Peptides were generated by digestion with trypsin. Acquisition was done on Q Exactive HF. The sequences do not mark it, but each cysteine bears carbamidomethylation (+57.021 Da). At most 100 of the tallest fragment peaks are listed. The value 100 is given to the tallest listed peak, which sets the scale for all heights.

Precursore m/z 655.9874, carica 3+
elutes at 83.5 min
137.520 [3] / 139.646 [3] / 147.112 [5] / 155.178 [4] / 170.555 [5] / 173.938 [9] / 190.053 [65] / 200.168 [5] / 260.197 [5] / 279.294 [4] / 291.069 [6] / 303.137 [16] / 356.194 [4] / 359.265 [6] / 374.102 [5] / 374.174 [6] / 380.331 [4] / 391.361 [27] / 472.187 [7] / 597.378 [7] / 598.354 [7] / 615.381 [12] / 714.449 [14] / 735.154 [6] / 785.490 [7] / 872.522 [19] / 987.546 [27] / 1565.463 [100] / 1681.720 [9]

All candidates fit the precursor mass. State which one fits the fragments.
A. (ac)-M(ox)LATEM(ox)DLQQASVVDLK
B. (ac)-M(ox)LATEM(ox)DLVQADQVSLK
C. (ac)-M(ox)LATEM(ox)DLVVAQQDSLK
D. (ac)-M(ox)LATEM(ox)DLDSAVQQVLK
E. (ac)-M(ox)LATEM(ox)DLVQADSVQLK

D

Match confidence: 99%
Fragment matches: 190.053 -> b1; 987.546 -> y9; 872.522 -> y8; 303.137 -> b2; 714.449 -> y6; 615.381 -> y5; 785.490 -> y7; 598.354 -> y5-NH3; 374.174 -> b3; 359.265 -> y3; 147.112 -> y1; 260.197 -> y2; 356.194 -> internal-VQQ